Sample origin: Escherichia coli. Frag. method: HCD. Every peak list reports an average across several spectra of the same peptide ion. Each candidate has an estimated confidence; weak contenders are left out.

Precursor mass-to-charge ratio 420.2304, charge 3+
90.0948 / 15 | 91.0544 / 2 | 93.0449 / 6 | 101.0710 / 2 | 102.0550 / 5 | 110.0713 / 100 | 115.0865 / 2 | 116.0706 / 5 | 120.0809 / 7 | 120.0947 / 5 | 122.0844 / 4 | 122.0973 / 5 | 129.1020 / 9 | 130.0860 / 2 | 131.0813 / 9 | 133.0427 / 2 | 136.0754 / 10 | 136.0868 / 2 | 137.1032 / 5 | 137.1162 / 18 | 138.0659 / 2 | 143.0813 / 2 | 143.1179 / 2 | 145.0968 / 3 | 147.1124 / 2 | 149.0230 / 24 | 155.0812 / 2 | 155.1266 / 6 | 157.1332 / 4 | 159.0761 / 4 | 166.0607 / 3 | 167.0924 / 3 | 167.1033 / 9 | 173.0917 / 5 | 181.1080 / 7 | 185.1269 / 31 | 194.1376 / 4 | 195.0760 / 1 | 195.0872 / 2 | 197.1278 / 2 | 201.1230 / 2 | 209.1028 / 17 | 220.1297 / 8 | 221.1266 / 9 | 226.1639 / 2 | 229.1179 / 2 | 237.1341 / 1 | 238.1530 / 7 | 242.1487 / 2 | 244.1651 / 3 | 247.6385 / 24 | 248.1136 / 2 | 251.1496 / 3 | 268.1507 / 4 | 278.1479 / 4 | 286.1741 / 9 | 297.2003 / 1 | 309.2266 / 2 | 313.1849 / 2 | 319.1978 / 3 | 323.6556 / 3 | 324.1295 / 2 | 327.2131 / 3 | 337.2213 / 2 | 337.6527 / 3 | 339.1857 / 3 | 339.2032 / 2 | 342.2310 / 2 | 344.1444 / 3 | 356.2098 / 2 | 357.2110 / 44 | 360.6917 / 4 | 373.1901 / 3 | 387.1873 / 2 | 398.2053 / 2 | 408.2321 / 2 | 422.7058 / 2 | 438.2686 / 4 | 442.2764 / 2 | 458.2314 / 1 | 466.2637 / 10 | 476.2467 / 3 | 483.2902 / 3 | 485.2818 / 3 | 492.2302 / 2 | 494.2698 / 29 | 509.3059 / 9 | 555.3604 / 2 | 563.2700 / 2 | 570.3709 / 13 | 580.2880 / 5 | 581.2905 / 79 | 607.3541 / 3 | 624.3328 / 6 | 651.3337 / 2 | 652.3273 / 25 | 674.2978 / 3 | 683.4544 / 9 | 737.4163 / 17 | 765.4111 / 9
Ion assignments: y1 185.13 | y2 286.17 | y3 357.21 | y4 494.27 | y4++ 247.64 | y5 607.35 | b2 238.15 | b3 337.22 | b4 466.26 | b5 581.29 | b6 652.33 | b7 765.41 | y3-H2O 339.20 | b2-NH3 221.13 | a3 309.23 | a4 438.27 | a6 624.33 | a7 737.42 | AT-CO internal 145.10 | AT-H2O internal 155.08 | AT internal 173.09 | HA-CO internal 181.11 | VE-CO internal 201.12 | HA internal 209.10 | VE internal 229.12 | LH internal 251.15 | VED internal 344.14 | immonium E 102.06 | immonium H 110.07
Proposed peptides: {"AR(+10)VEDALHATR(+10)": "99%"}
Theoretical neutral mass: 1257.6693 Da
Protein's organism: Escherichia coli